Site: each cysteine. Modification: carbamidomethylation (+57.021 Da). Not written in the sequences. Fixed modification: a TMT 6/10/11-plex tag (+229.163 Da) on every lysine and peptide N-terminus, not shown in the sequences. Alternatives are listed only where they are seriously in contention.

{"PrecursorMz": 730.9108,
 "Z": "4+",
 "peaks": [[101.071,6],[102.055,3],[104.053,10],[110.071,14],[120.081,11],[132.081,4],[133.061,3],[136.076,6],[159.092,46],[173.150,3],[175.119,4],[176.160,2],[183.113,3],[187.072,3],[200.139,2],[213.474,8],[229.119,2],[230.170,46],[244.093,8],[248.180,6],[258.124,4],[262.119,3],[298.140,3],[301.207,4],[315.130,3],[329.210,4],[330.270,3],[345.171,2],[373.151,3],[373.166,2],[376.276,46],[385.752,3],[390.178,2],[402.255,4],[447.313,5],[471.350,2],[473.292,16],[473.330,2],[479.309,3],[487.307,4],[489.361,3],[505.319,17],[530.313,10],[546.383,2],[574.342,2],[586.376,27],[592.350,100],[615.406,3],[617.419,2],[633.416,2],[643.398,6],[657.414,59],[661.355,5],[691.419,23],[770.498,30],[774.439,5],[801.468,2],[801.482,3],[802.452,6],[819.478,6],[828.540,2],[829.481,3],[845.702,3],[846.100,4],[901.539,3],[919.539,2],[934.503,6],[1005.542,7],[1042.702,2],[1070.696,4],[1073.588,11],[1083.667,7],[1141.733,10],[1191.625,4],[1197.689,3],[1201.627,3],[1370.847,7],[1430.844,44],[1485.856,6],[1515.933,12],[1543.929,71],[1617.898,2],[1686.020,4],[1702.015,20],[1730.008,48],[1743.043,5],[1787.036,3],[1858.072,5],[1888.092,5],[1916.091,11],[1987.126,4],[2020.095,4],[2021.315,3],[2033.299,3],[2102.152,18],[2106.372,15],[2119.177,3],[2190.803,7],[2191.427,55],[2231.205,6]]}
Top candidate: ATALAIMGDKLWWADQVSEK
Estimated confidence: 99%
Lower-ranked matches: none close
Formula: C125[13C]12H217N28[15N]3O36S
Monoisotopic mass: 2919.6137 Da
Mass error: +0.1 ppm
Explained intensity: 73%
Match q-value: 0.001
Protein: Prolow-density lipoprotein receptor-related protein 1 (LRP1, Q07954)
Ion assignments:
376.276: y1
505.319: y2
592.350: y3
691.419: y4
819.478: y5
934.503: y6
1005.542: y7
1191.625: y8
2020.095: y13
301.207: b1
402.255: b2
473.292: b3
586.376: b4
657.414: b5
770.498: b6
901.539: b7
1073.588: b9
1430.844: b10
1543.929: b11
1730.008: b12
1916.091: b13
1987.126: b14
2102.152: b15
487.307: y2-18
574.342: y3-18
801.468: y5-18
802.452: y5-17
1515.933: a11
1702.015: a12
1888.092: a13
187.072: internal-AD
244.093: internal-DQ
258.124: internal-WA
315.130: internal-ADQ
345.171: internal-WW-28
373.151: internal-WAD
373.166: internal-WW
471.350: internal-KL
530.313: internal-GDK
643.398: internal-GDKL
661.355: internal-MGDK
101.071: immonium Q
102.055: immonium E
104.053: immonium M
159.092: immonium W
230.170: whole tag

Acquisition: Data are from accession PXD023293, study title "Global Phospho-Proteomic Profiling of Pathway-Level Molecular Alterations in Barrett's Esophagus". Organism of origin: Homo sapiens. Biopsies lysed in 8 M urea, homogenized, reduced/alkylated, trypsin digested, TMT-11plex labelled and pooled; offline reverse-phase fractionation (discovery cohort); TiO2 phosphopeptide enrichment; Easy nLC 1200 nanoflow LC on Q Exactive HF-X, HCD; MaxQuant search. The sample: material: esophageal biopsy; multiplexed: Barrett's esophagus, paired adjacent normal and non-Barrett's control biopsies. The digestion used trypsin. Instrument: Q Exactive HF-X. Fragment peaks have been charge-reduced to 1+ wherever their charge could be determined.